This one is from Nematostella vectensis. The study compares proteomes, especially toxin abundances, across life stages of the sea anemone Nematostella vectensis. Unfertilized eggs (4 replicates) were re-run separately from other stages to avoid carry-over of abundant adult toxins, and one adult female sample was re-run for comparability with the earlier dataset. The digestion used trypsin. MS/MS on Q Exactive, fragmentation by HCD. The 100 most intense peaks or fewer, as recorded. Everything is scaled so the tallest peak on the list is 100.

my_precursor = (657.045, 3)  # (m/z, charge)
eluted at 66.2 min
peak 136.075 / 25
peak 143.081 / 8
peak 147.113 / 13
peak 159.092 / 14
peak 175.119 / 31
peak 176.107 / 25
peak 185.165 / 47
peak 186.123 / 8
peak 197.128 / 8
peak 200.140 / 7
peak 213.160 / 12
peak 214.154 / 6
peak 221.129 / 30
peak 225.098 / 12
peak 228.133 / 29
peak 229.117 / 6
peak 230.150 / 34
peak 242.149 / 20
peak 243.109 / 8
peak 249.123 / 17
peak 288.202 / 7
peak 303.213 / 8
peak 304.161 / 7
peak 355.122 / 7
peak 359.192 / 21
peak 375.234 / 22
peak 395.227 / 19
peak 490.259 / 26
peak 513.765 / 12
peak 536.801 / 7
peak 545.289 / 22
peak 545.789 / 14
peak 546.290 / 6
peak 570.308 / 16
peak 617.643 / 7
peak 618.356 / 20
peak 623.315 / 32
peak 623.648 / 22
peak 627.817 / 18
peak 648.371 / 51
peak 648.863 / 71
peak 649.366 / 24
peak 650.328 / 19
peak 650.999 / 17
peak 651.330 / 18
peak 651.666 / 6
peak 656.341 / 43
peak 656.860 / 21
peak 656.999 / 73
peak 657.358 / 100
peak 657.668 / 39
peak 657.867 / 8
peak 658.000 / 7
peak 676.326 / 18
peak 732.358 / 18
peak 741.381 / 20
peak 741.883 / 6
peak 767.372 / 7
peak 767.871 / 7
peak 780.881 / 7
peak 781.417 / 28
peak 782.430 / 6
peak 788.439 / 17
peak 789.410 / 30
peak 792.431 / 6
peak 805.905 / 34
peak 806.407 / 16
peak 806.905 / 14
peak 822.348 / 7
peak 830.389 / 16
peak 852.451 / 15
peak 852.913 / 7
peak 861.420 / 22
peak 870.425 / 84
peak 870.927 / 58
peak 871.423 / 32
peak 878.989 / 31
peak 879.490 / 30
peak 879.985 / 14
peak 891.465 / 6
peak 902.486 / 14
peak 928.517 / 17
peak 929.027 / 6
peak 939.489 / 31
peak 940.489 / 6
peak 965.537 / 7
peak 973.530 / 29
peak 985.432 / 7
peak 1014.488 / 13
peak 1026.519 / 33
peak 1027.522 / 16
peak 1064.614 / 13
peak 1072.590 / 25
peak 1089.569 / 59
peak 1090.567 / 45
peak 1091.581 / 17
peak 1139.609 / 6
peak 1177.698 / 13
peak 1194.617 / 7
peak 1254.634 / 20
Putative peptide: IVNSQHLIVTNNKLTFK
Chance of being right: 0.90
Modifications: none; Monoisotopic mass: 1968.1156 Da; Matched intensity: 11%; Protein: Neuroglian (NEMVEDRAFT_v1g240518, A7RT95); Location: 454-470; Protein's organism: Nematostella vectensis; Observed mass: 1968.113 Da
Peak identities:
147.113  y1
185.165  a2
213.160  b2
395.227  y3
792.431  b7
878.989  y15++
879.490  y15++ M+1
879.985  y15++ M+2
928.517  y16++
929.027  y16++ M+1
965.537  y8
1064.614  y9
1177.698  y10